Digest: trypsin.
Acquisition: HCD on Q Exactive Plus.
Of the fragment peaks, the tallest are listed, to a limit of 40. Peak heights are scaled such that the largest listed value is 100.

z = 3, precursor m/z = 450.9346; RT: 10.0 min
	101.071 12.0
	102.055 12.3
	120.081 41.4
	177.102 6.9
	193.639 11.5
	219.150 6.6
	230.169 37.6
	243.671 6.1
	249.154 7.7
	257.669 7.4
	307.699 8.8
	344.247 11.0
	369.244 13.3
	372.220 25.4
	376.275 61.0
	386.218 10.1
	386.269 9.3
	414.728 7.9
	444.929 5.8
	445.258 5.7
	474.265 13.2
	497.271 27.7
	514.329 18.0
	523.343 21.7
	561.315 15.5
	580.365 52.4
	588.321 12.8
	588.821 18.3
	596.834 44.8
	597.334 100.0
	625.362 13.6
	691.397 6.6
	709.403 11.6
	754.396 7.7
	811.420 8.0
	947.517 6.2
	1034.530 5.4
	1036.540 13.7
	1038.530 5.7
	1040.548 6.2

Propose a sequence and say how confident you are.
#1 [TMT6plex]-RQQEGFK[TMT6plex] | 0.99

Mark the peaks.
376.275 -> y1, 523.343 -> y2, 580.365 -> y3, 709.403 -> y4, 386.269 -> b1, 193.639 -> b1 2+, 514.329 -> b2, 257.669 -> b2 2+, 386.218 -> b4 2+, 414.728 -> b5 2+, 691.397 -> y4-H2O, 947.517 -> y6-H2O, 474.265 -> y6-H2O 2+, 249.154 -> b2-NH3 2+, 625.362 -> b3-NH3, 754.396 -> b4-NH3, 811.420 -> b5-NH3, 444.929 -> prec-H2O 3+, 445.258 -> prec-NH3 3+, 101.071 -> Q immonium, 102.055 -> E immonium, 120.081 -> F immonium, 230.169 -> intact tag

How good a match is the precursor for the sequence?
Calculation gives m/z 450.9347, hence an error of -0.1 ppm.

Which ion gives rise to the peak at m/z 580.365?
m/z 580.365 is assigned as y3, that is, the last 3 residues (GFK), charge 1+.

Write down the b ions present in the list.
b1, b2, b4 and b5.